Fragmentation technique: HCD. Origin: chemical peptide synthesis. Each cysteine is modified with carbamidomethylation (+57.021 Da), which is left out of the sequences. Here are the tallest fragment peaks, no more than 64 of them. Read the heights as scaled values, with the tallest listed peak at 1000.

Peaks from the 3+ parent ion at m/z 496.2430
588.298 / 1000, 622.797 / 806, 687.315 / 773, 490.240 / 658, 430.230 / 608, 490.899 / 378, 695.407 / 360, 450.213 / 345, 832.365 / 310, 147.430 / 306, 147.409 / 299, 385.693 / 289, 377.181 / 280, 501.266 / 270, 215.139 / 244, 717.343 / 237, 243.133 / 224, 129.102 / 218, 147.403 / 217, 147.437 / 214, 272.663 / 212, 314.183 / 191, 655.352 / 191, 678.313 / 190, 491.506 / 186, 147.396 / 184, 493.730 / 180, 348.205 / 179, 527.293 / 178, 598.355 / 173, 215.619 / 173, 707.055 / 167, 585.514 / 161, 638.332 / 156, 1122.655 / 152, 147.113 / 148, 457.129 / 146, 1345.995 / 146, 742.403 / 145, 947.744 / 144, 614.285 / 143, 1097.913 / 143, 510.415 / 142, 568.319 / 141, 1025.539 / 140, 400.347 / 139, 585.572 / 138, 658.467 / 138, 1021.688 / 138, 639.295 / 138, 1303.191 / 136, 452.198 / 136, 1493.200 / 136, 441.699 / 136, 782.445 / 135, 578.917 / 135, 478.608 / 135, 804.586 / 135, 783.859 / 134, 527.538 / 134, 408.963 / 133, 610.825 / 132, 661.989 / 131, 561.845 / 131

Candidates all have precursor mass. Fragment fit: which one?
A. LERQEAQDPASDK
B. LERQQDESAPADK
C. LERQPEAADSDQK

B.

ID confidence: confident, 99%
Interpreted peaks: 129.102 [y1-H2O+]; 147.113 [y1+]; 215.139 [a2+]; 215.619 [y4++]; 243.133 [b2+]; 377.181 [b6-NH3++]; 385.693 [b6++]; 430.230 [y4+]; 441.699 [b7-NH3++]; 450.213 [b7++]; 490.240 [p-H2O+++]; 493.730 [b8++]; 501.266 [y5+]; 527.293 [b4+]; 588.298 [y6+]; 614.285 [y11-NH3++]; 622.797 [y11++]; 655.352 [b5+]; 678.313 [y12-H2O++]; 687.315 [y12++]; 717.343 [y7+]; 832.365 [y8+]